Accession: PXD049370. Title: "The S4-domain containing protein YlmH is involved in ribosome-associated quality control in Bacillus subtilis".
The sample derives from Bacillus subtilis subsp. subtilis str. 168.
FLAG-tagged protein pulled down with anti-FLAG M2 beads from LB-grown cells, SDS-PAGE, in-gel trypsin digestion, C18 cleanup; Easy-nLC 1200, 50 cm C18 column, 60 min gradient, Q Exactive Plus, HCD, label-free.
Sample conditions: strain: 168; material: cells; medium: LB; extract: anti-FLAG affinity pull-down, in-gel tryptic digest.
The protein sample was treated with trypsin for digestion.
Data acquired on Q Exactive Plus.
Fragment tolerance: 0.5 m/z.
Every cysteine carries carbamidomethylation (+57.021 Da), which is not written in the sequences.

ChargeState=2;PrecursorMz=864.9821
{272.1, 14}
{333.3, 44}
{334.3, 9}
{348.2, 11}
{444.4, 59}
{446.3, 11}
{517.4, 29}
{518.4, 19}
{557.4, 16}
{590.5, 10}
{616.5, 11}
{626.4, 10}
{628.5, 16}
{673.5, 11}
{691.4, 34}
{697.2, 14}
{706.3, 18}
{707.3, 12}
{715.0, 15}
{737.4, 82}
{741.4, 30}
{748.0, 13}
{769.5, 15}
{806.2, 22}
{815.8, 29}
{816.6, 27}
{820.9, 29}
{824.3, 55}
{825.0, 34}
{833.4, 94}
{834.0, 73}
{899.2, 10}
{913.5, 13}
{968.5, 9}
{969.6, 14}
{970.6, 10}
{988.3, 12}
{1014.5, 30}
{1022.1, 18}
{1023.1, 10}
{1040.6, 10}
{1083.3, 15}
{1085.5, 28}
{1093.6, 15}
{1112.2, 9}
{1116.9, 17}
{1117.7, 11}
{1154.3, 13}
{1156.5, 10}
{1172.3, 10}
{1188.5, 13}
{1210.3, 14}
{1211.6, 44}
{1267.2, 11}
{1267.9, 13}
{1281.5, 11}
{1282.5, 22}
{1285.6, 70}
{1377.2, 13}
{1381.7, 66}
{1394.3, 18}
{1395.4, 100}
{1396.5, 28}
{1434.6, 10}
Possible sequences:
1) SM(ox)LPQAATTAIALPLSK (prob. 0.99)
PTMs: oxidation on M2 | Formula: C76H133N19O24S | Calculated monoisotopic mass: 1727.9492 Da | Error: +0.3 ppm | Backbone bonds with an ion: 9 of 16 | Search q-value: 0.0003 | Protein match: Antiholin-like protein LrgB (lrgB, P94516) | Protein positions: 125-141 | Protein's organism: Bacillus subtilis | Measured neutral mass: 1727.950 Da | Residues whose order the peaks leave open: S1-M2, P4-Q5, T9-A10, I11-A12, P14-K17
Fragment ions: 444.4 = y4, 557.4 = y5, 741.4 = y7, 913.5 = y9, 1014.5 = y10, 1085.5 = y11, 1156.5 = y12, 1381.7 = y14, 691.4 = y14++, 748.0 = y15++, 348.2 = b3, 988.3 = b10, 1285.6 = b13, 697.2 = b7-H2O